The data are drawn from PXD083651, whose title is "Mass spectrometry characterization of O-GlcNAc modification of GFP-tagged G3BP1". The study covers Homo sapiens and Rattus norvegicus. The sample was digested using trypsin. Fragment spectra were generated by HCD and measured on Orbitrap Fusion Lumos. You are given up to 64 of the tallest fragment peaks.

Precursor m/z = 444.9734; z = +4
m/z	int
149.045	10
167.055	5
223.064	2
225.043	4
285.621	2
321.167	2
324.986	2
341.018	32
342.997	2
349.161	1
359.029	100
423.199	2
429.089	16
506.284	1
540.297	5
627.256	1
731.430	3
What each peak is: 506.284 y4 | 731.430 y6 | 540.297 y10(2+) | 423.199 b6 | 627.256 b8
Match: PGGGPGM[+15.9949]GAPGGHPKPPHR
Match probability: 85%
Alternatives: -
Modifications: oxidation on M7
Molecular formula: C76H117N27O21S
Calculated mass: 1775.8638 Da
Matched intensity: 7%
Bonds covered: 5 of 18
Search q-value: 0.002
Source protein: Splicing factor proline and glutamine rich (Sfpq, A0ABZ3NND6)
Taxon: Rattus norvegicus
Observed mass: 1775.864 Da